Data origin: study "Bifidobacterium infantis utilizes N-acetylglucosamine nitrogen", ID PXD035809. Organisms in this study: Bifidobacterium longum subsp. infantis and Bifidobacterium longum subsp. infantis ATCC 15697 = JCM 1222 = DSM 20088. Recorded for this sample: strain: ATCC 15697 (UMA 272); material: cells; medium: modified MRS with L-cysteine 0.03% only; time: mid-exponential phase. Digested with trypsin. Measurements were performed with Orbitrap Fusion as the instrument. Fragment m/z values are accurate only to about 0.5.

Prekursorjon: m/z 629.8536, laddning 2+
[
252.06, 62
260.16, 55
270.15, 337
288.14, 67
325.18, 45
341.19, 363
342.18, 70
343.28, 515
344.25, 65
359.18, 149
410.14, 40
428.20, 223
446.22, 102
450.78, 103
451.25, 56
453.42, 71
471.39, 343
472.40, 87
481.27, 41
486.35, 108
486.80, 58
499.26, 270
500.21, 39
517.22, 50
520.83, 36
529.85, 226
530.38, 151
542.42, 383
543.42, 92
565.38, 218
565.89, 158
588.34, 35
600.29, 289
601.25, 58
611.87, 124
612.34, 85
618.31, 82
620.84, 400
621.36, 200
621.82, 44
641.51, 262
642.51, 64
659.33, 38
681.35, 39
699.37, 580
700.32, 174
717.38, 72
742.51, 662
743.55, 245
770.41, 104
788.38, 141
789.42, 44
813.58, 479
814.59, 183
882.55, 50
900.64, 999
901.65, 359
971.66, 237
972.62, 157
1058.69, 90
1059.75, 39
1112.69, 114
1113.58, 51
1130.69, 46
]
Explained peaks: 343.28 y(3) +PVK; 471.39 y(4) +K; 542.42 y(5) +A; 641.51 y(6) +V; 742.51 y(7) +T; 813.58 y(8) +A; 900.64 y(9) +S; 971.66 y(10) +A; 486.35 y(10)++; 1058.69 y(11) +S; 529.85 y(11)++; 565.38 y(12)++ +A; 288.14 b(3) +[+42.0106]-SAS; 359.18 b(4) +A; 446.22 b(5) +S; 517.22 b(6) +A; 618.31 b(7) +T; 717.38 b(8) +V; 788.38 b(9) +A; 1112.69 b(12) +KPV; 325.18 y(3)-H2O; 453.42 y(4)-H2O; 882.55 y(9)-H2O; 520.83 y(11)-H2O++; 270.15 b(3)-H2O; 341.19 b(4)-H2O; 428.20 b(5)-H2O; 499.26 b(6)-H2O; 600.29 b(7)-H2O; 699.37 b(8)-H2O; 770.41 b(9)-H2O; 260.16 a(3); 620.84 parent-H2O++; 472.40 y(4) isotope; 500.21 b(6)-H2O isotope; 543.42 y(5) isotope; 601.25 b(7)-H2O isotope; 642.51 y(6) isotope; 700.32 b(8)-H2O isotope; 743.55 y(7) isotope; 789.42 b(9) isotope; 814.59 y(8) isotope; 901.65 y(9) isotope; 972.62 y(10) isotope; 1059.75 y(11) isotope; 1113.58 b(12) isotope
Peptide call: [+42.0106]-SASASATVAKPVK (confident)
Modified residues: acetylation on the N-terminus | Molecular formula: C54H95N15O19 | Precursor error: -0.2 ppm | Explained intensity: 87% | Cleavages seen: 11 of 12 | Observed mass: 1257.693 Da